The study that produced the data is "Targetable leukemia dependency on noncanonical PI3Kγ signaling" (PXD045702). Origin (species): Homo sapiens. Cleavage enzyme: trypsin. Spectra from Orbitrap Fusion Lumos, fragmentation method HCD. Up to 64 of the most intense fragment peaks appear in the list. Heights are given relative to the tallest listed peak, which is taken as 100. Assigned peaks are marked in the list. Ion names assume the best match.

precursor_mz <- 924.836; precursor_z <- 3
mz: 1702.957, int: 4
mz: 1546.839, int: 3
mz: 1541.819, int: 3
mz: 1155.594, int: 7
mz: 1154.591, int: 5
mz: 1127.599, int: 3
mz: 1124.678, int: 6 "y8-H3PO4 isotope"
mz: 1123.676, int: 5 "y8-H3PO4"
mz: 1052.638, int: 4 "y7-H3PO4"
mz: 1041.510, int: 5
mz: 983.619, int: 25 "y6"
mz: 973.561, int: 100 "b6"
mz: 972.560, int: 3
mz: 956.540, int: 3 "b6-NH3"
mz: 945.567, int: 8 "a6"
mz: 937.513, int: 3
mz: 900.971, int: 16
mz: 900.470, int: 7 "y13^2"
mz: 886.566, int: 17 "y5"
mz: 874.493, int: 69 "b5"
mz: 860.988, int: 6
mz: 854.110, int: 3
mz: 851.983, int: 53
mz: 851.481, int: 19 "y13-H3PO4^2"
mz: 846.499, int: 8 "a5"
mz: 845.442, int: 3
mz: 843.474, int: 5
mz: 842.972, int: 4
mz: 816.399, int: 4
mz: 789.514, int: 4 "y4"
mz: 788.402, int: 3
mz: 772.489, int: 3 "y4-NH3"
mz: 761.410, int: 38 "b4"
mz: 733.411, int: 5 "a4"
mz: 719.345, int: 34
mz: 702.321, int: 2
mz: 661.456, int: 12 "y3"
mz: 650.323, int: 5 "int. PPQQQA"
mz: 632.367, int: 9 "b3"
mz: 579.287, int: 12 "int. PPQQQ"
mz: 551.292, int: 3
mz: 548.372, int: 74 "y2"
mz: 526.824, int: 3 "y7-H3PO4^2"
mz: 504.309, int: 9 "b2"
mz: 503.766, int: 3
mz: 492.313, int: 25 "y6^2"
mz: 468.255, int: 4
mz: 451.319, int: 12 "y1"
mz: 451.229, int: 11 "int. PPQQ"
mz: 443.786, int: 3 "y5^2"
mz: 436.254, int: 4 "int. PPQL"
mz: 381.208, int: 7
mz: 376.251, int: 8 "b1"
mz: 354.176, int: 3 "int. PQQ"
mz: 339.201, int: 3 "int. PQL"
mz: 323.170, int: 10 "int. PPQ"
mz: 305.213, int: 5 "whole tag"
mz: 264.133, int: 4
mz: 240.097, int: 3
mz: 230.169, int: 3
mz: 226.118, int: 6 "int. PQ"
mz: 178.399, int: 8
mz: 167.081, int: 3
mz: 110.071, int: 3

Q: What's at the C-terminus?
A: Lysine, symbol K.

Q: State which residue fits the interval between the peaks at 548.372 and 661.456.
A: Gap: 113.084 | Match: leucine or isoleucine (L/I) | Residue mass: 113.084

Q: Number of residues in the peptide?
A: Residue count: 19.

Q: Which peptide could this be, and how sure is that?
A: [TMTpro]-AQQELVPPQQQAS[Phospho]PPQLPK[TMTpro]
Match confidence: near certain

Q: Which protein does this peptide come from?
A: Protein transport protein Sec16A (SEC16A, O15027), residues 1057 to 1075.

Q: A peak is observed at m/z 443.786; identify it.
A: Ion: y5^2. m/z: 443.786. Corresponds to the last 5 residues (PQLPK), charge 2+.

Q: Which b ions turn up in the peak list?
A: b1, b2, b3, b4, b5 and b6.

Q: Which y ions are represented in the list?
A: y1, y2, y3, y4, y5, y6 and y13.